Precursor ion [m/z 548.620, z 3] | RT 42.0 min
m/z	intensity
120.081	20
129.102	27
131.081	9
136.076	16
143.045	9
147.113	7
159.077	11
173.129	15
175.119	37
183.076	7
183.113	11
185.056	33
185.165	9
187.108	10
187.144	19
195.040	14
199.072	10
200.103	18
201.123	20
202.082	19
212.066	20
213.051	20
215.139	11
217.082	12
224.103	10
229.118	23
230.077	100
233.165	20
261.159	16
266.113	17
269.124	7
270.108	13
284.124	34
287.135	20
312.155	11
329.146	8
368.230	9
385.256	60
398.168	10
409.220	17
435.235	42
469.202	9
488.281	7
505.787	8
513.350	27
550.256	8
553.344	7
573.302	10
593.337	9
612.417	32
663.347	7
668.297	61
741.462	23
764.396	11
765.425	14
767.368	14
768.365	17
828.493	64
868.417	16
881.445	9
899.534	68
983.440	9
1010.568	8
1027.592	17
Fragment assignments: 230.08 is b2, 899.53 is y8, 828.49 is y7, 385.26 is y3, 175.12 is y1, 612.42 is y5, 513.35 is y4, 229.12 is internal VE, 741.46 is y6, 212.07 is b2-H2O, 213.05 is b2-NH3, 287.14 is internal SAQ, 201.12 is internal VE-CO, 202.08 is a2, 200.10 is internal AQ, 1027.59 is y9, 217.08 is internal ES, 159.08 is internal SA, 199.07 is internal ES-H2O, 593.34 is y11++, 368.23 is y3-NH3, 131.08 is internal SA-CO, 329.15 is b3, 1010.57 is y9-NH3, 505.79 is y9-NH3++, 269.12 is internal SAQ-H2O
Shortlist:
* DNVESAQASEVKPLR via the M+1 peak (prob. 90%)
Modified residues: none; Chemical formula: C68H115N21O26; Monoisotopic mass: 1641.8322 Da; Protein match: Cadherin-17 (CDH17, Q12864); Protein positions: 817-831; Order not fixed by the main ion series: D1-N2, S5-A6, P13-L14

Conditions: Species of origin: Homo sapiens. Conditions of this sample: material: colon mucosa biopsy (sigmoid); clinical group: healthy control; method: nanoLC C18, Q Exactive Plus, positive DDA, label-free. The sample was digested using trypsin. The fragments were produced by HCD.